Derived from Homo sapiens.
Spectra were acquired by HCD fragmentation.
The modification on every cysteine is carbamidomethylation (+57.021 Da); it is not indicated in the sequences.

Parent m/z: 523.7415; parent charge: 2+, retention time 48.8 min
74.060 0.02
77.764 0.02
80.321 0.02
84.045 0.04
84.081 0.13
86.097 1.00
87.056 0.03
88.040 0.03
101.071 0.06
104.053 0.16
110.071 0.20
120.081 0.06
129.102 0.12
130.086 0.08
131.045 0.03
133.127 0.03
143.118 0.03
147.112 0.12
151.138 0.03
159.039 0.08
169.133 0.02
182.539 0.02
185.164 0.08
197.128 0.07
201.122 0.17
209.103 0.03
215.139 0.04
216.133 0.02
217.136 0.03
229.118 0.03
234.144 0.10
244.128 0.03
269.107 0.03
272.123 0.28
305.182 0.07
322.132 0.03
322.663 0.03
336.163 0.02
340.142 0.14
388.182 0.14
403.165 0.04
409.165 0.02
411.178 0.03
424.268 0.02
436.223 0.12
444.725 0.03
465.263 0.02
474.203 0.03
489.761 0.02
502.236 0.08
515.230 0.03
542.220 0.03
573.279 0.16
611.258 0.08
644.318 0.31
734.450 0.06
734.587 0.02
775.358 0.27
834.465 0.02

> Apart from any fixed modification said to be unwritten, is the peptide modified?
Yes, the following: carbamylation on the N-terminus.

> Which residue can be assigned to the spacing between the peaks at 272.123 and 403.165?
The spacing of 131.042 matches methionine (M), whose residue mass is 131.040.

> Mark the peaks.
147.112: y1+ +K, 234.144: y2+ +S, 305.182: y3+ +A, 436.223: y4+ +M, 573.279: y5+ +H, 644.318: y6+ +A, 322.663: y6++, 775.358: y7+ +M, 388.182: y7++, 444.725: y8++ +L, 159.039: b1+ +[Carbamyl]-D, 272.123: b2+ +L, 403.165: b3+ +M, 474.203: b4+ +A, 611.258: b5+ +H, 129.102: y1-H2O+, 130.086: y1-NH3+, 216.133: y2-H2O+, 131.045: a1+, 244.128: a2+, 515.230: p-NH3++, 209.103: int(AH), 269.107: int(HM), 340.142: int(MAH), 411.178: int(AHMA), 84.081: K-NH3 immonium, 86.097: L/I immonium, 88.040: D immonium, 104.053: M immonium, 110.071: H immonium

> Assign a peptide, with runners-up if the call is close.
[Carbamyl]-DLMAHMASK
Match probability: 99%
Other candidates: none